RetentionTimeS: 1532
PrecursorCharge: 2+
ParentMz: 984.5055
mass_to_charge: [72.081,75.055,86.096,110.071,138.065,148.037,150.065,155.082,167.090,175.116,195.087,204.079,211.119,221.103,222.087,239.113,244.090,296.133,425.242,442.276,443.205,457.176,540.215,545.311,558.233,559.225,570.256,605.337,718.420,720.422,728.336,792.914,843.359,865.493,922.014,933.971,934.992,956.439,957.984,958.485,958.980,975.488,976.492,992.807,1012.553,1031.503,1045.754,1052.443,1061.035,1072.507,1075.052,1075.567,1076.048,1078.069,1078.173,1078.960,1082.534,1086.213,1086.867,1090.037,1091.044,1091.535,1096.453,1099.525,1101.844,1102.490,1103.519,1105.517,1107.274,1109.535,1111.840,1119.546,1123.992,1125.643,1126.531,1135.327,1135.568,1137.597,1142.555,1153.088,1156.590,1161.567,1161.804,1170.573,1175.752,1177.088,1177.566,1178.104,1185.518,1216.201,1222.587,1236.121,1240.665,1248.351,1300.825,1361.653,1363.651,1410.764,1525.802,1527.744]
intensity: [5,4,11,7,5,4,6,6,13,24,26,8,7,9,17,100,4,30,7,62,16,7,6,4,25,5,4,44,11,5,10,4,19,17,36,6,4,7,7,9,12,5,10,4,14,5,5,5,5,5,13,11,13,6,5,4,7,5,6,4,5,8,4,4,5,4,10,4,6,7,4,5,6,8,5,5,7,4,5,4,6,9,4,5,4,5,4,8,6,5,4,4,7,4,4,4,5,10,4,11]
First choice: THGFDGLDLFFLYPGLR
Probability correct: 0.99
Formula: C95H134N22O24
Calculated monoisotopic mass: 1966.9941 Da
Precursor mass error: +1.2 ppm
Backbone bonds with an ion: 13 of 16
Measured neutral mass: 1966.996 Da
Peak assignments:
86.10  imm(L/I)
110.07  imm(H)
155.08  PG internal
167.09  HG-CO internal
175.12  y1
195.09  HG internal
211.12  a2
221.10  b2-H2O
239.11  b2
296.13  b3
425.24  y4-NH3
442.28  y4
443.21  b4
540.22  b5-H2O
558.23  b5
605.34  y5
718.42  y6
728.34  b7
843.36  b8
865.49  y7
933.97  y16^2+
956.44  b9
975.49  precursor-H2O^2+
1012.55  y8
1103.52  b10
1125.64  y9
1240.67  y10
1363.65  b12
1410.76  y12
1525.80  y13

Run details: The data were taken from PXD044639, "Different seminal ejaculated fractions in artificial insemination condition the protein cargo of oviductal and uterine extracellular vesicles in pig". The sample comes from Sus scrofa domesticus. Recorded for this sample: strain: Large White x Landrace crossbred sows; time: day 6 after onset of estrus or insemination; method: Agilent 6550 Q-TOF, reversed-phase C18, positive ESI, auto MS/MS. Proteolytic enzyme: trypsin. Fragmentation mode: CID.